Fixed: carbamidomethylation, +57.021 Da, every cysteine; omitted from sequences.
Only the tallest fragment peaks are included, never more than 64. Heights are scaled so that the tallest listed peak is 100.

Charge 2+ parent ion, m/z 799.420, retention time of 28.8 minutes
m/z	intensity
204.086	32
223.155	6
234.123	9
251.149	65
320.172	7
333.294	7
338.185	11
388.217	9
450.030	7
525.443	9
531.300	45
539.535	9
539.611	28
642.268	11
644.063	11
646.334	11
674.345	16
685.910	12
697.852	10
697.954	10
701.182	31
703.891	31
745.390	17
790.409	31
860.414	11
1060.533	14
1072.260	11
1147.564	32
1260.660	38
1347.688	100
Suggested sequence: LHSISSIDVN[+0.9840]GGNRK
Certainty: 0.99
Alternatives: none close
Modifications: deamidation on N10; Chemical formula: C66H112N22O24; Monoisotopic mass: 1596.8220 Da; Backbone bonds with an ion: 8 of 14; Neutral mass: 1596.825 Da; Residues the ladder does not order: L1-H2, S6-I7, G11-K15
Fragment matches: y5 at 531.300; y6 at 646.334; y7 at 745.390; y8 at 860.414; y10 at 1060.533; y11 at 1147.564; y12 at 1260.660; y13 at 1347.688; y13(2+) at 674.345; b2 at 251.149; b3 at 338.185; b3-H2O at 320.172; a2 at 223.155; p-H2O(2+) at 790.409

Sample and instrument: Origin (species): Homo sapiens. Experimental condition: material: exosomes (extracellular vesicles) from AML blasts; clinical group: acute myeloid leukemia; method: LC-MS/MS, Q Exactive. The digest was prepared with trypsin. Dissociation method: HCD.